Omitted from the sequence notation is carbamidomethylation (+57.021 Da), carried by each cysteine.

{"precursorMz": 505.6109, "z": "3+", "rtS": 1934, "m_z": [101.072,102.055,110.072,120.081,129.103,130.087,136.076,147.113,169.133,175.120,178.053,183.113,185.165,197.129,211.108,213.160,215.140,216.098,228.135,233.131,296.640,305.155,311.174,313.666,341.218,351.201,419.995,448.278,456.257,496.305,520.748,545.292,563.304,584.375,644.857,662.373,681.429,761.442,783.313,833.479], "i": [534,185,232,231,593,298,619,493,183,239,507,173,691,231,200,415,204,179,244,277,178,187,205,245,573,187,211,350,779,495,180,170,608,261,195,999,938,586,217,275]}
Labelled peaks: 101.072 (immonium Q) | 129.103 (y(1)-18) | 130.087 (y(1)-17) | 147.113 (y(1)) | 185.165 (a(2)) | 213.160 (b(2)) | 448.278 (y(4)) | 545.292 (y(5)-18) | 563.304 (y(5)) | 662.373 (y(6)) | 761.442 (y(7))
What it could be:
* VLNGNQQVVDTSLK: 0.90
Mods: none; Monoisotopic mass: 1513.8100 Da; Precursor mass error: +0.6 ppm; Residues whose order the peaks leave open: V1-L2, N3-Q7, T11-L13

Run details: The material is from Homo sapiens. Sample details: strain: HEK293T; medium: DMEM with 10% fetal calf serum and 2 mM glutamine; method: Q Exactive, HCD, label-free. The protease used was trypsin. Method used for fragmentation: HCD.